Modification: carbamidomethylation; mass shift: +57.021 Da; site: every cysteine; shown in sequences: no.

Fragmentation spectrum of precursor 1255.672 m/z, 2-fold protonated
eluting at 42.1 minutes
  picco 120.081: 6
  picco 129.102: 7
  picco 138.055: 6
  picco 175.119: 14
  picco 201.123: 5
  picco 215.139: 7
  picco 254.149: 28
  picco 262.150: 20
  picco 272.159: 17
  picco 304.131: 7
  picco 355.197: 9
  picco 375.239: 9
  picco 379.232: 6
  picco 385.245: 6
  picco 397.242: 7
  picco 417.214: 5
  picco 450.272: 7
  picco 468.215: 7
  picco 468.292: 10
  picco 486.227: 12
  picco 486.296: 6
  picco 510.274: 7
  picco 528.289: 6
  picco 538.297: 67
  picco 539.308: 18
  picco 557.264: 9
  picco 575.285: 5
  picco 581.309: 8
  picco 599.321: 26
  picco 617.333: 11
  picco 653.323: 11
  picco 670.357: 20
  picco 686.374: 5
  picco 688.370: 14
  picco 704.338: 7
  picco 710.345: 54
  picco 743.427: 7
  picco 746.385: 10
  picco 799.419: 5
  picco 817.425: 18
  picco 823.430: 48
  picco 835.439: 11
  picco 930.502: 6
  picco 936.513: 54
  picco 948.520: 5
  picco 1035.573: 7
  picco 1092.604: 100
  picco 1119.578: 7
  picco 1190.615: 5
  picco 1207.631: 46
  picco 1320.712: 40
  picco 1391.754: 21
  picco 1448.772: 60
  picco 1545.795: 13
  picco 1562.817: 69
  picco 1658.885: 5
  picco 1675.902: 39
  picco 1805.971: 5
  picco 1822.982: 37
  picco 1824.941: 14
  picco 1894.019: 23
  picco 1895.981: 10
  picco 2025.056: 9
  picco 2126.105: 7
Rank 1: ASLLTMAFLNGALDGVILGDYLSR (high)
Calculated mass: 2509.3250 Da | Intensity explained: 84% | Bonds covered: 21 of 23 | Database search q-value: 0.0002 | Protein match: N-acetylmuramoyl-L-alanine amidase (PGLYRP2, Q96PD5) | Protein positions: 265-288 | Protein's organism: Homo sapiens | Observed mass: 2509.329 Da
Assigned peaks:
  120.08 imm F
  175.12 y1
  201.12 internal SL
  215.14 internal LT
  254.15 b3-H2O
  262.15 y2
  272.16 b3
  304.13 internal TMA
  375.24 y3
  385.25 b4
  417.21 internal LTMA
  486.30 b5
  538.30 y4
  599.32 b6-H2O
  617.33 b6
  653.32 y5
  670.36 b7-H2O
  688.37 b7
  710.35 y6
  817.43 b8-H2O
  823.43 y7
  835.44 b8
  930.50 b9-H2O
  936.51 y8
  948.52 b9
  1035.57 y9
  1092.60 y10
  1119.58 b11
  1190.62 b12
  1207.63 y11
  1320.71 y12
  1391.75 y13
  1448.77 y14
  1545.80 y15-NH3
  1562.82 y15
  1658.89 y16-NH3
  1675.90 y16
  1822.98 y17
  1894.02 y18
  2025.06 y19
  2126.11 y20

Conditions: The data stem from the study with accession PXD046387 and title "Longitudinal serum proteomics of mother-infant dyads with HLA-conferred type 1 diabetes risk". The biological material was derived from Homo sapiens. Serum proteomes were profiled longitudinally in mother-infant dyads with HLA-conferred type 1 diabetes susceptibility, where infants were weaned to extensively hydrolyzed or regular infant formula. Maternal samples were taken in pregnancy, at delivery and postpartum, and infant samples from cord blood onward, to study feeding effects, dyad correlations and perinatal and age-related changes. The sample: material: serum; clinical group: HLA-conferred type 1 diabetes risk; time: time of delivery. Peptides were generated by digestion with trypsin. Recorded with HCD fragmentation (instrument: Q Exactive HF).